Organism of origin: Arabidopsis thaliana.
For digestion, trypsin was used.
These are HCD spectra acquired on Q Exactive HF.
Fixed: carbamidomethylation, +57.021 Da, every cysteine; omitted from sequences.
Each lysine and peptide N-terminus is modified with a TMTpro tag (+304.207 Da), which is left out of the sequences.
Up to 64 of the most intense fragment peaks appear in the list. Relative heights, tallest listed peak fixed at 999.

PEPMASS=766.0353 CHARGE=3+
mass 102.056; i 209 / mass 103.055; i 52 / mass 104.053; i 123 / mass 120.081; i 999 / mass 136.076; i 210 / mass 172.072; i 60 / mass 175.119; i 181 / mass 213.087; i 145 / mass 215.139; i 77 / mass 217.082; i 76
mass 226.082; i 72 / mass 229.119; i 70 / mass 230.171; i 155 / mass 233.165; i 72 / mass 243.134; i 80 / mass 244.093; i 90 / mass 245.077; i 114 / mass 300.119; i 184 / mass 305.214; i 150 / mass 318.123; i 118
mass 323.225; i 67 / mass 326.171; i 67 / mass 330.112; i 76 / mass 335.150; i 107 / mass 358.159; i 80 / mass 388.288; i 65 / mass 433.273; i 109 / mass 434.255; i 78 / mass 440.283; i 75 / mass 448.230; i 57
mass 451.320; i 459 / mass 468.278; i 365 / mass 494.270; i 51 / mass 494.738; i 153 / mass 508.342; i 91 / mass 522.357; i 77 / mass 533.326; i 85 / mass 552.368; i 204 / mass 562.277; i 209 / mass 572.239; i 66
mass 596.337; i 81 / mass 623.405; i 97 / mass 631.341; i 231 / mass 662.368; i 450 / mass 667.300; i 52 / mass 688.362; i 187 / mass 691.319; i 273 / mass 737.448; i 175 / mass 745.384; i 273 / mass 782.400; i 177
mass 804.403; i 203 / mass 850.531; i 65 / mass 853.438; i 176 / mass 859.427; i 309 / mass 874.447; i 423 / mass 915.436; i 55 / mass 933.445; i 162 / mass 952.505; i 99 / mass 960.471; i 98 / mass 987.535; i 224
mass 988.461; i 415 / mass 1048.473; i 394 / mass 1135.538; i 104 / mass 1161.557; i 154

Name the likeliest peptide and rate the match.
YYGGNEFIDEIENLCR - 99%

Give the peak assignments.
y1 175.119, y2 335.150, y3 448.230, y4 562.277, y5 691.319, y6 804.403, y7 933.445, y8 1048.473, y9 1161.557, b1 468.278, b2 631.341, b3 688.362, b4 745.384, b5 859.427, b6 988.461, b7 1135.538, y2-NH3 318.123, y7-H2O 915.436, a1 440.283, a6 960.471, int. GN 172.072, int. EI-CO 215.139, int. DE-CO 217.082, int. NE-H2O 226.082, int. ID 229.119, int. EI 243.134, int. NE 244.093, int. DE 245.077, int. IDE 358.159, immonium E 102.056, immonium F 120.081, immonium Y 136.076, intact tag 305.214
Further peaks fit a co-eluting peptide: EVEPDLMDTLINATK, 3+, precursor 766.42. Ions: y1 451.320, b2 533.326, y2 552.368, y3 623.405, b3 662.368, y4 737.448, y5 850.531, b5 874.447, b6 987.535